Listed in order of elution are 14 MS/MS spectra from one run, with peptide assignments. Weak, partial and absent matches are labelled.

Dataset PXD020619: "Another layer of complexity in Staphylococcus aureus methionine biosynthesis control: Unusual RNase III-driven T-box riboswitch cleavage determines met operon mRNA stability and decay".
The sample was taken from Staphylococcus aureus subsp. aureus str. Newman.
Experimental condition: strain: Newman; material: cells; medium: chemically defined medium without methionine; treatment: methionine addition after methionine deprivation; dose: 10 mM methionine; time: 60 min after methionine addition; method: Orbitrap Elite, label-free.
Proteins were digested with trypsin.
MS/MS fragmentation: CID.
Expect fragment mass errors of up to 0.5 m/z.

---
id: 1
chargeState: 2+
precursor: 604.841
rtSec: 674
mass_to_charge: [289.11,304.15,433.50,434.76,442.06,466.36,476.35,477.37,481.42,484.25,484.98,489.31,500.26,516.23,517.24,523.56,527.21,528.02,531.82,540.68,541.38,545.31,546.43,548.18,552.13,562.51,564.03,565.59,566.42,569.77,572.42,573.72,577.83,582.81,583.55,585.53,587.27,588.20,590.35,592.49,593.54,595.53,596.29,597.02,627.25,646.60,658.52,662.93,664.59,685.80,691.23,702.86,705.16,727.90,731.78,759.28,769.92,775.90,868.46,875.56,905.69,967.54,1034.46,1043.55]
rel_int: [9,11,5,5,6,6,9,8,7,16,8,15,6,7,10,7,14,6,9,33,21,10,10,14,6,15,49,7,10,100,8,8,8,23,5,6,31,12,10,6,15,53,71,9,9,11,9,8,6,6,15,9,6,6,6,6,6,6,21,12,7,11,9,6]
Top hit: KIVQH(cam)LEER
Est. probability: 75%
Other contenders: something else, 25%
Measured neutral mass: 1207.667 Da
Assignments:
* 304.15 = y2
* 434.76 = y6(2+)
* 484.25 = y7(2+)
* 540.68 = y8(2+)
* 596.29 = p-H2O(2+)
* 868.46 = y6
* 905.69 = b7
* 967.54 = y7
* 1034.46 = b8

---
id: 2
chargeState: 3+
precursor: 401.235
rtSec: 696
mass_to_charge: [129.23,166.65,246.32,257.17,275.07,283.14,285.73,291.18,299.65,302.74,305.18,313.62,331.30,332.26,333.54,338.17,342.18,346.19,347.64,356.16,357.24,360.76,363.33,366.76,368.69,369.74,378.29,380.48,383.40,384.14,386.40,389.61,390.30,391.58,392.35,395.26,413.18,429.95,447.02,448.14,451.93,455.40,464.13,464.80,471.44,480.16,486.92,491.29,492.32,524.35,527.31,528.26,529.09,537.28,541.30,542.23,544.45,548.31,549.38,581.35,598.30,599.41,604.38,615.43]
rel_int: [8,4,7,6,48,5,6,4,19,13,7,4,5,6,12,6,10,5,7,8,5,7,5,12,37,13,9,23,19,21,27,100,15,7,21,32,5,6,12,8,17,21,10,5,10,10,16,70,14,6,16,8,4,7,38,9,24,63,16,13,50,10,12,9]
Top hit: (cam)-NKLNALTDKK
Est. probability: 50%
Other contenders: NK(cam)LNALTDKK, 25%; something else, 25%
Positional isomers that this scan does not fully resolve.
Measured neutral mass: 1200.683 Da
Assignments under the best match:
* 257.17 = y2-H2O
* 275.07 = y2
* 283.14 = b2-NH3
* 299.65 = b5(2+)
* 302.74 = y5(2+)
* 390.30 = y3
* 413.18 = b3
* 451.93 = y8(2+)
* 455.40 = b8-H2O(2+)
* 491.29 = y4
* 492.32 = y4 isotope
* 527.31 = b4
* 598.30 = b5
* 599.41 = b5 isotope
* 604.38 = y5

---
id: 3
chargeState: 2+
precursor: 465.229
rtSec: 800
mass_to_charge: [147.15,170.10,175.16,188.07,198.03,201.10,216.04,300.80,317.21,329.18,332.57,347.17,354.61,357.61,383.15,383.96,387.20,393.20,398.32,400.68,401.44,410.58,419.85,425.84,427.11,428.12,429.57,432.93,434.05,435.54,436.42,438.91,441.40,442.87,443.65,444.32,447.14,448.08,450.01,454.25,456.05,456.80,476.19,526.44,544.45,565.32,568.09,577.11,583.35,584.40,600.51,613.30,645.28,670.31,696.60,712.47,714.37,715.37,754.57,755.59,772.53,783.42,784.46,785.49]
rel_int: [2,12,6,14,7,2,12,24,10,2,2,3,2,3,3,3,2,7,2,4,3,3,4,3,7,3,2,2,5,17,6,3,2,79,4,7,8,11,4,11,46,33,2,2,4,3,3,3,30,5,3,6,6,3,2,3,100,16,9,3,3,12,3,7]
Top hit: (cam)-SAMEHGLK
Est. probability: 75%
Other contenders: something else, 25%
Measured neutral mass: 928.443 Da
Assignments:
* 147.15 = y1
* 188.07 = a2
* 198.03 = b2-H2O
* 216.04 = b2
* 317.21 = y3
* 329.18 = b3-H2O
* 347.17 = b3
* 454.25 = y4
* 456.05 = p-H2O(2+)
* 476.19 = b4
* 565.32 = y5-H2O
* 583.35 = y5
* 584.40 = y5 isotope
* 613.30 = b5
* 670.31 = b6
* 714.37 = y6
* 715.37 = y6 isotope
* 783.42 = b7
* 784.46 = b7 isotope
* 785.49 = y7

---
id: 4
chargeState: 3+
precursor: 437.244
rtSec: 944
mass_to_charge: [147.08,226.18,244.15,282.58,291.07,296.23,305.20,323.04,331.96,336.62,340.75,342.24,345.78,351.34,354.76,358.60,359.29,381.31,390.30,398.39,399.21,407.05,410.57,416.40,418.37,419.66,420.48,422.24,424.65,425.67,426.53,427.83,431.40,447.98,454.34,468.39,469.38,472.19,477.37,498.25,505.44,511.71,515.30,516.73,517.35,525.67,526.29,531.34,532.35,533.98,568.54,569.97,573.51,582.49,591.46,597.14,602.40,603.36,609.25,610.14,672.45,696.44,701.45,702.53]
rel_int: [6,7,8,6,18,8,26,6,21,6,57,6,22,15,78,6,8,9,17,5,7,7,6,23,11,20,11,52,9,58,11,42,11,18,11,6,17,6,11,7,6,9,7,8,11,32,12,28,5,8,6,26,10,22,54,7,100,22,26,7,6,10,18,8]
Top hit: GNK(cam)DHVASALIK
Est. probability: 35%
Other contenders: (cam)-GNKDHVASALIK, 30%; GNKD(cam)HVASALIK, 10%; something else, 25%
Positional isomers that this scan does not fully resolve.
Measured neutral mass: 1308.710 Da
Assignments under the best match:
* 147.08 = y1
* 305.20 = b5(2+)
* 351.34 = y7(2+)
* 354.76 = b6(2+)
* 381.31 = b7-H2O(2+)
* 390.30 = b7(2+)
* 419.66 = y8(2+)
* 431.40 = p-H2O(3+)
* 469.38 = b9(2+)
* 472.19 = b4
* 477.37 = y9(2+)
* 525.67 = b10(2+)
* 531.34 = y5
* 532.35 = y5 isotope
* 569.97 = y10(2+)
* 573.51 = b11-H2O(2+)
* 582.49 = b11(2+)
* 602.40 = y6
* 603.36 = y6 isotope
* 609.25 = b5
* 610.14 = b5 isotope
* 701.45 = y7
* 702.53 = y7 isotope

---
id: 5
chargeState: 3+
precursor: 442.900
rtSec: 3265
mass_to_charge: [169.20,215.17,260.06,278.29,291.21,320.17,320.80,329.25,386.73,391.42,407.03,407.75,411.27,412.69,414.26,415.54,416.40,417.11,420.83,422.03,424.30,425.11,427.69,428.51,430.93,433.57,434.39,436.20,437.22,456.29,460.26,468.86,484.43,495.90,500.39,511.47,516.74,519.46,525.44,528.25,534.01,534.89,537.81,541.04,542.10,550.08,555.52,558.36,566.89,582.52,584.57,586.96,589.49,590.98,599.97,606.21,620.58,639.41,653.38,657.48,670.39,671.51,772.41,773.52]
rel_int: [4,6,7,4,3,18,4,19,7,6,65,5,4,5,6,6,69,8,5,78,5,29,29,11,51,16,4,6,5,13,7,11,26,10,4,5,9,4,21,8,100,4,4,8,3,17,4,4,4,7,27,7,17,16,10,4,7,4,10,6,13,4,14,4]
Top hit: (+26)-KGPFVDEHLMK
Est. probability: 65%
Other contenders: something else, 35%
Measured neutral mass: 1325.678 Da
Assignments:
* 320.17 = y5-H2O(2+)
* 329.25 = y5(2+)
* 386.73 = y6(2+)
* 436.20 = y7(2+)
* 456.29 = b4
* 468.86 = b8(2+)
* 525.44 = b9(2+)
* 528.25 = y4
* 558.36 = y9(2+)
* 586.96 = y10(2+)
* 590.98 = b10(2+)
* 657.48 = y5
* 670.39 = b6
* 671.51 = b6 isotope
* 772.41 = y6
* 773.52 = y6 isotope

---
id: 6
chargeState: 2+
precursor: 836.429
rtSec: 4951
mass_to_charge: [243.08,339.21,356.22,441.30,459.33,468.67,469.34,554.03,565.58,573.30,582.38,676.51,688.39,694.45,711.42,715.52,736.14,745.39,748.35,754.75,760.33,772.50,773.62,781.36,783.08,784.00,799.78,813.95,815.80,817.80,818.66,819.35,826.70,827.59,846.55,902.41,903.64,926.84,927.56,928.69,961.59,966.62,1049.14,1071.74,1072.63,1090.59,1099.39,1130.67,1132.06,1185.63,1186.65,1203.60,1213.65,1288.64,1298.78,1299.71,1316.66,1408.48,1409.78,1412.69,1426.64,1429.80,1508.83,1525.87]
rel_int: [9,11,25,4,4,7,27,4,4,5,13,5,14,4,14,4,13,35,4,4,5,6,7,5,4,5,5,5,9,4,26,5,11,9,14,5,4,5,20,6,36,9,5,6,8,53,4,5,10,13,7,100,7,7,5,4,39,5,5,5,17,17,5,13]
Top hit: (cam)-NALIIEDTGDNNVVK
Est. probability: 70%
Other contenders: something else, 30%
Measured neutral mass: 1670.843 Da
Assignments:
* 243.08 = b2
* 339.21 = b3-NH3
* 356.22 = b3
* 459.33 = y4
* 469.34 = b4
* 573.30 = y5
* 582.38 = b5
* 688.39 = y6
* 694.45 = b6-NH3
* 711.42 = b6
* 715.52 = y13(2+)
* 745.39 = y7
* 846.55 = y8
* 927.56 = b8
* 928.69 = b8 isotope
* 961.59 = y9
* 966.62 = b9-H2O
* 1090.59 = y10
* 1185.63 = y11-H2O or a11
* 1203.60 = y11
* 1213.65 = b11
* 1298.78 = y12-H2O
* 1316.66 = y12
* 1409.78 = b13-NH3
* 1412.69 = y13-NH3
* 1426.64 = b13
* 1429.80 = y13
* 1508.83 = b14-NH3
* 1525.87 = b14

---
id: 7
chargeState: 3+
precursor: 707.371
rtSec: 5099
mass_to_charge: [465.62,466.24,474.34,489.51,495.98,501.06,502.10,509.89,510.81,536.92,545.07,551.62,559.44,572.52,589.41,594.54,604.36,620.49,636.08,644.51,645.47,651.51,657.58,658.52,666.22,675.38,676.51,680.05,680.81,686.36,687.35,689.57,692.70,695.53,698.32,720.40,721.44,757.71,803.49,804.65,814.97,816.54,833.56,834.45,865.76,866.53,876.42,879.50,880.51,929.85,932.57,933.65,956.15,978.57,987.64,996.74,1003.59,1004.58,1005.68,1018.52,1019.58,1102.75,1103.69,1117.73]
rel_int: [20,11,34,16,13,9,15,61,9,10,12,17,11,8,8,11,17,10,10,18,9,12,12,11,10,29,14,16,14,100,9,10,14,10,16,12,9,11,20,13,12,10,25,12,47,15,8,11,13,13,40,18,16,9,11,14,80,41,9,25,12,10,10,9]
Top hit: M(ox)N(deam)KTDLINAVAEQADLTKK
Est. probability: 90%
Mods: oxidation on M1 and deamidation on N2; Taxon: Staphylococcus aureus; Measured neutral mass: 2119.091 Da
Assignments:
* 474.34 = b8(2+)
* 489.51 = y4
* 509.89 = b9(2+)
* 559.44 = b10(2+)
* 604.36 = y5
* 644.51 = y12(2+)
* 675.38 = y6
* 676.51 = y6 isotope
* 720.40 = b6
* 757.71 = y14(2+)
* 803.49 = y7
* 804.65 = y7 isotope
* 814.97 = y15(2+)
* 816.54 = b15(2+)
* 865.76 = y16(2+)
* 932.57 = y8
* 933.65 = y8 isotope
* 1003.59 = y9
* 1004.58 = y9 isotope
* 1018.52 = b9
* 1019.58 = b9 isotope

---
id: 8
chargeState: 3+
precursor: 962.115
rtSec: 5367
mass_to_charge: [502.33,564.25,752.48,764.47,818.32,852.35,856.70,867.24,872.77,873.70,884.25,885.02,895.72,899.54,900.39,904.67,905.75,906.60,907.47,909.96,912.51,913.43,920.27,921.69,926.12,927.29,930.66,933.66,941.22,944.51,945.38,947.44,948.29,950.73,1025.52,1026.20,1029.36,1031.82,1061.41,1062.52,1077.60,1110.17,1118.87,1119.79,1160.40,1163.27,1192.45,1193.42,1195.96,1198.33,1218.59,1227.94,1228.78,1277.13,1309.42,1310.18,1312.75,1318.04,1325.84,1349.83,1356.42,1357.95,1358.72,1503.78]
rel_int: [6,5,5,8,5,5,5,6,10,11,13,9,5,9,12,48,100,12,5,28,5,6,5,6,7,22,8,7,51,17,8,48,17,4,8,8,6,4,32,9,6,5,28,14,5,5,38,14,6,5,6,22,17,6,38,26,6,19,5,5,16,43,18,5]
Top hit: (cam)-LPYAFDALEPHFDKETM(ox)EIHHDR
Est. probability: 30%
Other contenders: something else, 70%
Measured neutral mass: 2883.323 Da
Assignments:
* 502.33 = b4
* 564.25 = y4
* 764.47 = b6
* 904.67 = y14(2+)
* 905.75 = y22(3+)
* 1025.52 = y16(2+)
* 1061.41 = y17(2+)
* 1077.60 = b9
* 1118.87 = y18(2+)
* 1192.45 = y19(2+)
* 1218.59 = y20-H2O(2+)
* 1227.94 = y20(2+)
* 1309.42 = y21(2+)
* 1357.95 = y22(2+)

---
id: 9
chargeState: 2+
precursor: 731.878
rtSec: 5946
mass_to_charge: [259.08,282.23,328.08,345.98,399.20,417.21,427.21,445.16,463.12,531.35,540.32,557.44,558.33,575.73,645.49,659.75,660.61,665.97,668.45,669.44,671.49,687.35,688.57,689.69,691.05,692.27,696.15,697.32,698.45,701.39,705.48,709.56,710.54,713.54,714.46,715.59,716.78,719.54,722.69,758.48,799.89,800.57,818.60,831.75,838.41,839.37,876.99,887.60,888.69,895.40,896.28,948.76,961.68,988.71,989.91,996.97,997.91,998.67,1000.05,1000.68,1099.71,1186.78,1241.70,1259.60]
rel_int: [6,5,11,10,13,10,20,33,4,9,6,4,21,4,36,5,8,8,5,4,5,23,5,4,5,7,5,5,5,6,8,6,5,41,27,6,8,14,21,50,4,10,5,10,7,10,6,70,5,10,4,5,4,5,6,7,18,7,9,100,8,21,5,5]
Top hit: EM(ox)SVLELNDLVK(cam)
Est. probability: 65%
Other contenders: EM(ox)SVLELND(cam)LVK, 10%; something else, 25%
Positional isomers that this scan does not fully resolve.
Measured neutral mass: 1461.741 Da
Assignments under the best match:
* 259.08 = b2-H2O
* 445.16 = b4-H2O
* 531.35 = y4
* 558.33 = b5-H2O
* 645.49 = y5
* 687.35 = b6-H2O
* 705.48 = b6
* 758.48 = y6
* 800.57 = b7-H2O
* 818.60 = b7
* 887.60 = y7
* 888.69 = y7 isotope
* 1000.68 = y8
* 1099.71 = y9
* 1186.78 = y10
* 1241.70 = b11-H2O
* 1259.60 = b11

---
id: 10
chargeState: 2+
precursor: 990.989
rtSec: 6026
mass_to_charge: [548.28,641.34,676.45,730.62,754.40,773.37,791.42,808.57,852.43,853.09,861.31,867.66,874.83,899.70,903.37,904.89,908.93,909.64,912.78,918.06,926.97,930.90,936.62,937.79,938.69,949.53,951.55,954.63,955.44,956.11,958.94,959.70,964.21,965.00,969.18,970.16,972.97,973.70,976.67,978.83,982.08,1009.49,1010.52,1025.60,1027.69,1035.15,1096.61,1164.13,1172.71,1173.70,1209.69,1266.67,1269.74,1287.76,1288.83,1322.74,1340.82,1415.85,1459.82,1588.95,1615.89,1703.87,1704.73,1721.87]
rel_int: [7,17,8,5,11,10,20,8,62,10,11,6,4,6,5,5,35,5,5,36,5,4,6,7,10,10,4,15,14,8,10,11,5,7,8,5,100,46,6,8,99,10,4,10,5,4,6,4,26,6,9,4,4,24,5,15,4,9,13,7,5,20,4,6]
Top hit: W(ox)YAEKDFASLLHEDLK
Est. probability: 75%
Other contenders: something else, 25%
Measured neutral mass: 1979.963 Da
Assignments:
* 548.28 = b4-H2O
* 641.34 = y5
* 676.45 = b5-H2O
* 754.40 = y6
* 791.42 = b6-H2O
* 808.57 = y14(2+)
* 852.43 = b14-H2O(2+)
* 867.66 = y7
* 918.06 = b15(2+)
* 936.62 = y8-H2O
* 954.63 = y8
* 982.08 = p-H2O(2+)
* 1009.49 = b8-H2O
* 1025.60 = y9
* 1096.61 = b9-H2O
* 1172.71 = y10
* 1173.70 = y10 isotope
* 1209.69 = b10-H2O
* 1269.74 = y11-H2O
* 1287.76 = y11
* 1288.83 = y11 isotope
* 1322.74 = b11-H2O
* 1340.82 = b11
* 1415.85 = y12
* 1459.82 = b12-H2O
* 1615.89 = y14
* 1703.87 = b14-H2O
* 1721.87 = b14

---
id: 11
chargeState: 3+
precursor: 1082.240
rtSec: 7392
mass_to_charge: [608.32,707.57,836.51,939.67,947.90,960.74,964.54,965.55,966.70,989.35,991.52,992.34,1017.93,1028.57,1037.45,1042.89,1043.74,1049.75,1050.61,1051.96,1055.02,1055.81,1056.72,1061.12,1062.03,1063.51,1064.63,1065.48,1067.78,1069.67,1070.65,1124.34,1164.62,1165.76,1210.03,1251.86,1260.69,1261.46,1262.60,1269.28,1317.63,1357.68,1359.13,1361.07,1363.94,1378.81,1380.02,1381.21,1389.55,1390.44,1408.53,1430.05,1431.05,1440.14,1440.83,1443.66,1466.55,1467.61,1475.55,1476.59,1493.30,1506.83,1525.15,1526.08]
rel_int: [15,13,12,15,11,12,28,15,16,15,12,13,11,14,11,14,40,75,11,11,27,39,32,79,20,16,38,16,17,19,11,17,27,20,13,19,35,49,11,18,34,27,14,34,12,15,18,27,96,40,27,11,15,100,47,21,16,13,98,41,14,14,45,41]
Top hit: VPVATGSLTELTVVLEKQ(deam)DVTVEQVNEAM(ox)K
Est. probability: 55%
Other contenders: VPVATGSLTELTVVLEKQDVTVEQ(deam)VNEAM(ox)K, 20%; VPVATGSLTELTVVLEKQDVTVEQVN(deam)EAM(ox)K, 15%; something else, 10%
Positional isomers that this scan does not fully resolve.
Measured neutral mass: 3243.698 Da
Assignments under the best match:
* 608.32 = y5
* 939.67 = y16(2+)
* 964.54 = y8
* 965.55 = y8 isotope
* 989.35 = y17(2+)
* 991.52 = b19(2+)
* 1063.51 = y9
* 1164.62 = y10
* 1165.76 = y10 isotope
* 1210.03 = y21(2+)
* 1260.69 = y22(2+)
* 1317.63 = y23(2+)
* 1361.07 = y24(2+)
* 1378.81 = y12
* 1389.55 = y25(2+)
* 1440.14 = y26(2+)
* 1440.83 = b27(2+)
* 1475.55 = y27(2+)
* 1525.15 = y28(2+)

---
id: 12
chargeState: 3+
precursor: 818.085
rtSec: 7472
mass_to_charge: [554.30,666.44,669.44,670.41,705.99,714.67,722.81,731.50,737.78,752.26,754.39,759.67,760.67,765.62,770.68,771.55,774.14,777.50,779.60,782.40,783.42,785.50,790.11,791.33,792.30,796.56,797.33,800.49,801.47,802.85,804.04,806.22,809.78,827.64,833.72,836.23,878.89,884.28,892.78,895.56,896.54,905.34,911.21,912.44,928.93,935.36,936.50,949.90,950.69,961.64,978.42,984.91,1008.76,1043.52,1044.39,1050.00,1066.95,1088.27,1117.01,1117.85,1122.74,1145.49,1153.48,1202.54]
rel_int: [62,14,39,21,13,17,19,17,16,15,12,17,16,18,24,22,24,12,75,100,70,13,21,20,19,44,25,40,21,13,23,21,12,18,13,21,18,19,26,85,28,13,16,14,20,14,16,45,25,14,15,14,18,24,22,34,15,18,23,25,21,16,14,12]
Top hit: IKDAYDNN(deam)PGLQNLLLDPYFK
Est. probability: 50%
Other contenders: IKDAYDN(deam)NPGLQNLLLDPYFK, 40%
Positional isomers that this scan does not fully resolve.
Taxon: Staphylococcus aureus; Measured neutral mass: 2451.233 Da
Assignments under the best match:
* 554.30 = y4
* 669.44 = y5
* 670.41 = y5 isotope
* 722.81 = b13(2+)
* 759.67 = y13(2+)
* 779.60 = b14(2+)
* 782.40 = y6
* 836.23 = b15(2+)
* 892.78 = b16(2+)
* 895.56 = y7
* 896.54 = y7 isotope
* 935.36 = b8
* 949.90 = b17(2+)
* 1008.76 = y8
* 1122.74 = y9
* 1202.54 = b11

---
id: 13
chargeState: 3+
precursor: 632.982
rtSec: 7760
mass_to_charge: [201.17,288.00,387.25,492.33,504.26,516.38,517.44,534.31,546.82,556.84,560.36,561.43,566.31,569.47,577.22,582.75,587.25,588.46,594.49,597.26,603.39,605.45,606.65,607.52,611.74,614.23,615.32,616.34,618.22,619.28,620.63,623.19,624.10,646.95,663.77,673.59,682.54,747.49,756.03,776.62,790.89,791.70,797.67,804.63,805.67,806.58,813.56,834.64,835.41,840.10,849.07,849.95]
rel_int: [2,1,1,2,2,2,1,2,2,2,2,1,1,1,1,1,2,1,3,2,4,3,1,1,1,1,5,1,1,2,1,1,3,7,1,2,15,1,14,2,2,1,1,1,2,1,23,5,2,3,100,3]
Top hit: SLADFASLC(cam)FH(cam)VPFTK
Est. probability: 70%
Other contenders: something else, 30%
Measured neutral mass: 1895.924 Da
Assignments:
* 201.17 = b2
* 546.82 = y8(2+)
* 594.49 = y9-H2O(2+)
* 603.39 = y9(2+)
* 605.45 = b6
* 646.95 = y10(2+)
* 682.54 = y11(2+)
* 756.03 = y12(2+)
* 813.56 = y13(2+)
* 840.10 = y14-H2O(2+)
* 849.07 = y14(2+)

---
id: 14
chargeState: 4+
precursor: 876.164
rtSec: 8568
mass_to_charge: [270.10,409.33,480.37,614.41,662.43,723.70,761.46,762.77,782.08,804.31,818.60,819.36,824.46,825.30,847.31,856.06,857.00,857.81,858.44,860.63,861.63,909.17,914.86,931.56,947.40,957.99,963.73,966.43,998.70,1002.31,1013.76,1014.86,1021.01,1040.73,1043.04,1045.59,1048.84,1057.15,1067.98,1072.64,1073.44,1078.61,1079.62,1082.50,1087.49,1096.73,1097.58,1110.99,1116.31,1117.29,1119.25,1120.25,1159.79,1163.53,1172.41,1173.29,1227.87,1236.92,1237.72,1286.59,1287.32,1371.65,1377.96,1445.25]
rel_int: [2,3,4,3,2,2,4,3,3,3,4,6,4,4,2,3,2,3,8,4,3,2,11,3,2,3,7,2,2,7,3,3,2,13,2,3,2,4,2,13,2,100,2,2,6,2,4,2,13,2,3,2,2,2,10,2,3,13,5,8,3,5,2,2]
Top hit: (cam)-VLNDDFGLVEGLM(ox)TTIHAYTGDQNTQDAPHR
Est. probability: 65%
Other contenders: something else, 35%
Measured neutral mass: 3500.627 Da
Assignments:
* 409.33 = y3
* 480.37 = y4
* 614.41 = b5
* 761.46 = b6
* 818.60 = b7
* 824.46 = y7
* 856.06 = y15(2+)
* 914.86 = y25(3+)
* 931.56 = b8
* 1072.64 = y29-H2O(3+) or y29-NH3(3+)
* 1078.61 = y29(3+)
* 1116.31 = y30(3+)
* 1172.41 = y21(2+)
* 1236.92 = y22(2+)
* 1286.59 = y23(2+)